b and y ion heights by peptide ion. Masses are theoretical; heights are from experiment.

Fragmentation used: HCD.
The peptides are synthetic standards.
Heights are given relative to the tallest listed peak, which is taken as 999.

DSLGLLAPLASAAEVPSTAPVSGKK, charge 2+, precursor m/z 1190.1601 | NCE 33
147.113 ... 10 (y1), 316.150 ... 29 (b3), 332.229 ... 18 (y3), 373.172 ... 285 (b4), 419.261 ... 70 (y4), 486.256 ... 261 (b5), 599.340 ... 178 (b6), 615.382 ... 376 (y6)
670.377 ... 161 (b7), 671.372 ... 40 (y14^2+), 686.420 ... 113 (y7), 767.430 ... 30 (b8), 787.467 ... 48 (y8), 855.475 ... 167 (y18^2+), 874.499 ... 28 (y9), 880.514 ... 21 (b9)
890.994 ... 67 (y19^2+), 947.536 ... 16 (y20^2+), 951.551 ... 22 (b10), 971.552 ... 999 (y10), 1070.620 ... 208 (y11), 1199.663 ... 116 (y12), 1270.700 ... 179 (y13), 1341.737 ... 91 (y14)
1428.769 ... 210 (y15), 1499.806 ... 99 (y16), 1612.891 ... 16 (y17), 1709.943 ... 599 (y18), 1780.980 ... 122 (y19), 1894.064 ... 21 (y20)

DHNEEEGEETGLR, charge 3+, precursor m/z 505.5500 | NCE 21
175.119 ... 113 (y1), 223.640 ... 55 (y4^2+), 288.161 ... 84 (y5^2+), 288.203 ... 58 (y2), 345.224 ... 474 (y3), 352.682 ... 54 (y6^2+), 377.636 ... 113 (b6^2+), 381.193 ... 107 (y7^2+)
406.146 ... 92 (b7^2+), 446.272 ... 670 (y4), 470.668 ... 167 (b8^2+), 535.189 ... 131 (b9^2+), 575.315 ... 999 (y5), 585.713 ... 94 (b10^2+), 625.221 ... 413 (b5), 704.357 ... 124 (y6)
754.264 ... 536 (b6), 761.379 ... 329 (y7), 811.285 ... 396 (b7), 890.421 ... 53 (y8), 940.328 ... 317 (b8), 1069.370 ... 79 (b9)

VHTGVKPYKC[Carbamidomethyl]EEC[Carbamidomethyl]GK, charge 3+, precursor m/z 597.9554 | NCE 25
147.113 ... 21 (y1), 204.134 ... 37 (y2), 237.135 ... 389 (b2), 338.182 ... 46 (b3), 364.165 ... 27 (y3), 391.644 ... 22 (y6^2+), 585.750 ... 42 (y9^2+), 649.797 ... 38 (y10^2+)
727.842 ... 132 (y12^2+), 778.366 ... 999 (y13^2+), 782.281 ... 61 (y6), 1170.492 ... 33 (y9)

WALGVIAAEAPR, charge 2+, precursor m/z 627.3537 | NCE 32
175.119 ... 41 (y1), 258.124 ... 919 (b2), 272.172 ... 103 (y2), 343.209 ... 226 (y3), 364.208 ... 9 (y7^2+), 371.208 ... 108 (b3), 413.743 ... 3 (y8^2+), 428.229 ... 113 (b4)
472.251 ... 107 (y4), 498.795 ... 5 (y10^2+), 527.298 ... 134 (b5), 543.289 ... 313 (y5), 614.326 ... 714 (y6), 640.382 ... 25 (b6), 711.419 ... 8 (b7), 727.410 ... 999 (y7)
826.478 ... 187 (y8), 883.500 ... 801 (y9), 996.584 ... 608 (y10), 1067.621 ... 206 (y11)

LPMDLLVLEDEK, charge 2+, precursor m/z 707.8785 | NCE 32
147.113 ... 631 (y1), 211.144 ... 665 (b2), 276.155 ... 354 (y2), 391.182 ... 174 (y3), 457.212 ... 783 (b4), 520.225 ... 290 (y4), 570.296 ... 522 (b5), 633.309 ... 898 (y5)
651.336 ... 798 (y11^2+), 683.380 ... 251 (b6), 732.377 ... 755 (y6), 845.461 ... 834 (y7), 958.546 ... 354 (y8), 1073.573 ... 999 (y9), 1139.602 ... 148 (b10), 1204.613 ... 824 (y10)
1301.666 ... 286 (y11)

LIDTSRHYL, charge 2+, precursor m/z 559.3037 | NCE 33
132.102 ... 41 (y1), 227.175 ... 76 (b2), 295.165 ... 77 (y2), 342.202 ... 48 (b3), 388.706 ... 47 (y6^2+), 446.220 ... 61 (y7^2+), 493.756 ... 53 (b8^2+), 502.762 ... 228 (y8^2+)
675.357 ... 92 (y5), 686.383 ... 93 (b6), 776.405 ... 250 (y6), 823.442 ... 153 (b7), 891.432 ... 999 (y7), 1004.516 ... 170 (y8)

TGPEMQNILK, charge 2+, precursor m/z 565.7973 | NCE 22
147.113 ... 63 (y1), 159.076 ... 41 (b2), 256.129 ... 6 (b3), 260.197 ... 53 (y2), 373.281 ... 8 (y3), 385.172 ... 36 (b4), 486.763 ... 999 (y8^2+), 515.273 ... 164 (y9^2+)
516.212 ... 25 (b5), 615.382 ... 69 (y5), 644.271 ... 11 (b6), 746.423 ... 89 (y6), 758.314 ... 5 (b7), 871.398 ... 39 (b8), 875.466 ... 41 (y7), 972.518 ... 53 (y8)
984.482 ... 35 (b9), 1029.540 ... 15 (y9)

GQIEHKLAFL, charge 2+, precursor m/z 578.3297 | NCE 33
132.102 ... 112 (y1), 186.087 ... 999 (b2), 279.170 ... 364 (y2), 299.171 ... 131 (b3), 350.207 ... 19 (y3), 364.726 ... 57 (y6^2+), 403.730 ... 32 (b7^2+), 428.214 ... 30 (b4)
429.248 ... 39 (y7^2+), 439.248 ... 73 (b8^2+), 485.790 ... 112 (y8^2+), 512.782 ... 92 (b9^2+), 549.819 ... 12 (y9^2+), 565.273 ... 124 (b5), 591.386 ... 165 (y5), 693.368 ... 165 (b6)
728.445 ... 237 (y6), 806.452 ... 183 (b7), 857.488 ... 158 (y7), 877.489 ... 267 (b8), 970.572 ... 117 (y8), 1024.557 ... 52 (b9)

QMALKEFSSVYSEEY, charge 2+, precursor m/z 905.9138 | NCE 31
182.081 ... 999 (y1), 260.106 ... 439 (b2), 311.124 ... 513 (y2), 331.143 ... 569 (b3), 440.166 ... 126 (y3), 444.228 ... 254 (b4), 511.752 ... 94 (b9^2+), 527.198 ... 218 (y4)
561.287 ... 202 (b10^2+), 572.323 ... 106 (b5), 642.818 ... 133 (b11^2+), 686.334 ... 49 (b12^2+), 690.262 ... 248 (y5), 701.365 ... 191 (b6), 789.330 ... 31 (y6), 848.433 ... 223 (b7)
935.466 ... 167 (b8), 1022.498 ... 220 (b9), 1121.566 ... 579 (b10), 1284.629 ... 317 (b11), 1367.600 ... 113 (y11), 1371.661 ... 125 (b12), 1500.704 ... 54 (b13), 1551.721 ... 97 (y13)

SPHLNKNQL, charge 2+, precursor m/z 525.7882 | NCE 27
132.102 ... 56 (y1), 185.092 ... 188 (b2), 260.160 ... 78 (y2), 322.151 ... 211 (b3), 374.203 ... 72 (y3), 396.212 ... 50 (b7^2+), 433.746 ... 999 (y7^2+), 460.241 ... 51 (b8^2+)
502.298 ... 56 (y4), 549.278 ... 43 (b5), 616.341 ... 205 (y5), 729.425 ... 135 (y6), 866.484 ... 80 (y7)

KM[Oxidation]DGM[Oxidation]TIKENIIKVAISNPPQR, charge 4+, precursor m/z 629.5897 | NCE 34
175.119 ... 762 (y1), 249.145 ... 245 (y4^2+), 276.138 ... 51 (b2), 303.178 ... 73 (y2), 391.165 ... 35 (b3), 400.230 ... 292 (y3), 497.283 ... 999 (y4), 545.293 ... 124 (b14^3+)
590.770 ... 161 (b10^2+), 611.326 ... 338 (y5), 647.312 ... 213 (b11^2+), 698.358 ... 719 (y6), 703.855 ... 162 (b12^2+), 809.353 ... 84 (b7), 811.442 ... 253 (y7), 817.436 ... 62 (b14^2+)
882.479 ... 410 (y8), 981.548 ... 185 (y9), 1109.643 ... 74 (y10)

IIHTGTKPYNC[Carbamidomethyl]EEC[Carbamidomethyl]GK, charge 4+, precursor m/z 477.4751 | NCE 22
147.113 ... 15 (y1), 182.586 ... 9 (y3^2+), 204.134 ... 87 (y2), 227.175 ... 37 (b2), 247.107 ... 13 (y4^2+), 251.154 ... 46 (b7^3+), 261.655 ... 12 (b5^2+), 311.629 ... 11 (y5^2+)
364.165 ... 254 (y3), 364.234 ... 72 (b3), 375.873 ... 122 (b10^3+), 391.644 ... 304 (y6^2+), 429.217 ... 174 (b11^3+), 448.665 ... 11 (y7^2+), 465.282 ... 13 (b4), 472.231 ... 140 (b12^3+)
493.208 ... 999 (y4), 506.285 ... 120 (b9^2+), 515.222 ... 45 (y13^3+), 560.908 ... 280 (y14^3+), 563.306 ... 338 (b10^2+), 578.724 ... 29 (y9^2+), 587.596 ... 16 (b15^3+), 598.603 ... 935 (y15^3+)
622.250 ... 411 (y5), 623.351 ... 21 (b6), 642.771 ... 14 (y10^2+), 643.322 ... 448 (b11^2+), 693.295 ... 29 (y11^2+), 707.843 ... 157 (b12^2+), 721.806 ... 41 (y12^2+), 772.329 ... 149 (y13^2+)
782.281 ... 199 (y6)

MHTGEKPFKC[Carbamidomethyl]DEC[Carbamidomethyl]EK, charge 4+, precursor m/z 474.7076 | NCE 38
147.113 ... 231 (y1), 218.597 ... 7 (y3^2+), 261.127 ... 20 (b7^3+), 269.107 ... 999 (b2), 370.154 ... 115 (b3), 404.839 ... 101 (y9^3+), 420.647 ... 25 (y6^2+), 427.176 ... 48 (b4)
436.186 ... 301 (y3), 444.534 ... 6 (b11^3+), 484.694 ... 157 (y7^2+), 543.241 ... 25 (y13^3+), 556.218 ... 83 (b5), 558.228 ... 180 (y8^2+), 565.229 ... 197 (y4), 588.927 ... 16 (y14^3+)
606.755 ... 257 (y9^2+), 666.297 ... 20 (b11^2+), 670.802 ... 41 (y10^2+), 680.256 ... 190 (y5), 684.313 ... 14 (b6), 763.834 ... 31 (y12^2+), 814.358 ... 17 (y13^2+), 840.286 ... 424 (y6)
968.381 ... 199 (y7), 1115.450 ... 101 (y8), 1212.502 ... 82 (y9)

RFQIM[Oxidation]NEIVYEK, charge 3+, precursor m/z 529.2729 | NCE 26
147.113 ... 213 (y1), 216.621 ... 42 (b3^2+), 276.155 ... 187 (y2), 304.177 ... 56 (b2), 346.681 ... 144 (b5^2+), 403.703 ... 47 (b6^2+), 432.235 ... 828 (b3), 439.219 ... 494 (y3)
521.250 ... 76 (y8^2+), 538.287 ... 846 (y4), 545.319 ... 936 (b4), 651.371 ... 999 (y5), 692.355 ... 490 (b5), 780.414 ... 175 (y6), 806.398 ... 284 (b6), 894.457 ... 486 (y7)
935.440 ... 224 (b7), 1041.492 ... 60 (y8), 1048.524 ... 56 (b8)